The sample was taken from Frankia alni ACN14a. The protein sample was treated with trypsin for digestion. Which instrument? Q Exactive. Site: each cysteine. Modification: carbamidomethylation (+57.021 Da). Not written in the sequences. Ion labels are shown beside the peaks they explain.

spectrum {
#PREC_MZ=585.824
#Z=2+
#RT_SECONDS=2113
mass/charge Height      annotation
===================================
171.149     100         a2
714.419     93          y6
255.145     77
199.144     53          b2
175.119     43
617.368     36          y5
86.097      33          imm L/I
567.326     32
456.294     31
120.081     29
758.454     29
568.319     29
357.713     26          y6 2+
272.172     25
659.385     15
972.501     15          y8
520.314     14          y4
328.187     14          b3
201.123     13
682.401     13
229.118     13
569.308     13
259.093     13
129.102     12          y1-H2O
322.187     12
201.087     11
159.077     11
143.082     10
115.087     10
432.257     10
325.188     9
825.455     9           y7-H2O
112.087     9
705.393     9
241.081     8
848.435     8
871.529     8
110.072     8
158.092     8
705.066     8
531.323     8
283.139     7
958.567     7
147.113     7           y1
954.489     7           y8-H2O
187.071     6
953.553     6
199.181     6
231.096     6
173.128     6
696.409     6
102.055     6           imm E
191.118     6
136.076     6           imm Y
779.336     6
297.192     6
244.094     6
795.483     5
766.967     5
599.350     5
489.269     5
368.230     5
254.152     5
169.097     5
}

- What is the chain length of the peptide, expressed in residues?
  Length: 10 residues.

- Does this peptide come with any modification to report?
  No, none.

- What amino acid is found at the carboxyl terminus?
  K (lysine).

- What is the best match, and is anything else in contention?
  VVEEPPPYLK (0.99)
Probable second peptide in the scan: AAASIVQVGVTR (2+, m/z 586.34): b2 143.082, y1 175.119, y4 432.257, y5 531.323, y6 659.385, y7 758.454, y9 958.567